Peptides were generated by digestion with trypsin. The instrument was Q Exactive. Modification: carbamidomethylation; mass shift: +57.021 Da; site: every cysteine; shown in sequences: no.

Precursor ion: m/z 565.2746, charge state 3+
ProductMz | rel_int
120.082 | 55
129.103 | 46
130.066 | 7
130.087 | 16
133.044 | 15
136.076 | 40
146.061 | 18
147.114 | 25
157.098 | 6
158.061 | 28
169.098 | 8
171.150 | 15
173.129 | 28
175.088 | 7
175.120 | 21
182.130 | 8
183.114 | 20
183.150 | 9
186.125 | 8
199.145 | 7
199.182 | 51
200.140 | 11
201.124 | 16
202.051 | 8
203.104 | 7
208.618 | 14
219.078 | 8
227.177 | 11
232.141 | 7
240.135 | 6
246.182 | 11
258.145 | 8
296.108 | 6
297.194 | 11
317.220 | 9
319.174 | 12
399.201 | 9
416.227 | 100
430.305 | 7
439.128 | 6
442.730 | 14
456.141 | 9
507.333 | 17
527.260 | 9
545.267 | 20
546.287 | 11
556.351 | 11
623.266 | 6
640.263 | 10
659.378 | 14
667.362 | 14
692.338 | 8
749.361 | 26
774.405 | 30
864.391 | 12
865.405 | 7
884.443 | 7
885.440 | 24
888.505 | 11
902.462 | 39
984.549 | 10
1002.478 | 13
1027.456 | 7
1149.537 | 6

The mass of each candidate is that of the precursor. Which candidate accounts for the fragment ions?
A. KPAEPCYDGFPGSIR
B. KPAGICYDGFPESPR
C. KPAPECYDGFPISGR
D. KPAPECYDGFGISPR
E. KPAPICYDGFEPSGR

The answer is E. Matched b and y ions: 2 for A, 2 for B, 4 for C, 2 for D and 15 for E.

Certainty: firm
Ion assignments: {"y1": 175.120, "y2": 232.141, "y3": 319.174, "y4": 416.227, "y4 2+": 208.618, "y5": 545.267, "y6": 692.338, "y7": 749.361, "y8": 864.391, "y9": 1027.456, "b3": 297.194, "b5": 507.333, "b6": 667.362, "b9": 1002.478, "b10": 1149.537, "y4-NH3": 399.201, "y5-H2O": 527.260, "int(CYD)": 439.128, "immonium F": 120.082, "immonium C(cam)": 133.044, "immonium Y": 136.076}